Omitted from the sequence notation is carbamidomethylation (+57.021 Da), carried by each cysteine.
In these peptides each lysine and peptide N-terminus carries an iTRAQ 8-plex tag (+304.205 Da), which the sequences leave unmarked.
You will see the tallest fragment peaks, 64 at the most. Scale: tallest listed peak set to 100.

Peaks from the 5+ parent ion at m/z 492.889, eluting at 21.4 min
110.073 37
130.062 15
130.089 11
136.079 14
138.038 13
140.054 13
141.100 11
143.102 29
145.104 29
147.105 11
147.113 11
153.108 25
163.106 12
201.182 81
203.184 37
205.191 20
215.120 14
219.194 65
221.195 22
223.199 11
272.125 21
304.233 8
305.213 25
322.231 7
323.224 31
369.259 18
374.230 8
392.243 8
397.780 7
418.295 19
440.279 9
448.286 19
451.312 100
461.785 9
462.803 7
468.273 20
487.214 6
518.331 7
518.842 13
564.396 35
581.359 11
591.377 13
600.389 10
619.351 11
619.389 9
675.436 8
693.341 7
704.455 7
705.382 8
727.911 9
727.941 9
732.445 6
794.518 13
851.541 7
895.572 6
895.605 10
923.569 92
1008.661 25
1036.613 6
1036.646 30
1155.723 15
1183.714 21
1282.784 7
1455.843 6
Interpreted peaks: 451.312 (y1 +K) | 564.396 (y2 +L) | 369.259 (b1++ +K) | 794.518 (b2 +G) | 923.569 (b3 +E) | 1036.646 (b4 +L) | 1183.714 (b5 +F) | 1282.784 (b6 +V) | 727.911 (b8++ +GD) | 675.436 (y3-NH3) | 895.572 (a3) | 1008.661 (a4) | 1155.723 (a5)
Peptide call: KGELFVGDVNTQLK
Confidence in the match: high
Calculated monoisotopic mass: 2459.4516 Da; Explained intensity: 32%; Backbone bonds with an ion: 9 of 13

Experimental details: The biological material was derived from Arachis hypogaea. The protease here was trypsin. MS instrument: TripleTOF 5600.